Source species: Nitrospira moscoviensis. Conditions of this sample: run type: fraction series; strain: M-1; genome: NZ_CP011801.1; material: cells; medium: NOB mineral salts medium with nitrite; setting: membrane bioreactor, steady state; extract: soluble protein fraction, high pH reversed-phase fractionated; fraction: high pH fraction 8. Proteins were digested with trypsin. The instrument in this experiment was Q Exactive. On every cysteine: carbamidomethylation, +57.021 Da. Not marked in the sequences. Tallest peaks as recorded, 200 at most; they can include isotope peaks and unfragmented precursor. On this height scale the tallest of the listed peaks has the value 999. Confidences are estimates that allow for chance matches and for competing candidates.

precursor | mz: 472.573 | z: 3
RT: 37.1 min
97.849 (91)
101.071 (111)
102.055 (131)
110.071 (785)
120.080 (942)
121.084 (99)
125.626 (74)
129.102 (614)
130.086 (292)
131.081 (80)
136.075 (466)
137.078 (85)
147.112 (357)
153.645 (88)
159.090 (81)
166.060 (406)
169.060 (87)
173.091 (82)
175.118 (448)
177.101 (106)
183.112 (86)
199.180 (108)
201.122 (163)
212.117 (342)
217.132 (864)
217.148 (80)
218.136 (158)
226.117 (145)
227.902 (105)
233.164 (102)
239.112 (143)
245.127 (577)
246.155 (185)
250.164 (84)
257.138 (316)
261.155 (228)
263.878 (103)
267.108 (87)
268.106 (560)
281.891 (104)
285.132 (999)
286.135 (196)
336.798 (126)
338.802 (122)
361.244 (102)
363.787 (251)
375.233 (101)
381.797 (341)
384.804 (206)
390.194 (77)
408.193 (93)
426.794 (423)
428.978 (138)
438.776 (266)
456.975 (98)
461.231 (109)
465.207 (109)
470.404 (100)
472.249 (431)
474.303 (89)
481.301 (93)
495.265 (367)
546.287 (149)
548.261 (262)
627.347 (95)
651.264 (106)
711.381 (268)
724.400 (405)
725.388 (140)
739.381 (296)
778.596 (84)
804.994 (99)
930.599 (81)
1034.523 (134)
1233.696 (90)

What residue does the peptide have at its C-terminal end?
K, that is, lysine.

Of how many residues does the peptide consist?
The peptide is 11 residues long.

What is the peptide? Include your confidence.
FHPFYPEHTLK
Confidence in the match: 99%
Runners-up: nothing close

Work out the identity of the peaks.
imm E 102.06 | imm H 110.07 | imm F 120.08 | imm F isotope 121.08 | y1-H2O 129.10 | y1-NH3 130.09 | imm Y 136.08 | imm Y isotope 137.08 | y1 147.11 | a2 257.14 | b2 285.13 | b2 isotope 286.14 | y3 361.24 | internal-PFY 408.19 | internal-PEHT 465.21 | y5 627.35 | y6 724.40 | y8 1034.52

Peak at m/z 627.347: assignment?
What appears at m/z 627.347 is y5, namely the last 5 residues (EHTLK), charge 1+.

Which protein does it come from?
Putative quinol-cytochrome c reductase, cytochrome b subunit (NITMOv2_1280, A0A0K2G9T1), residues 228 to 238.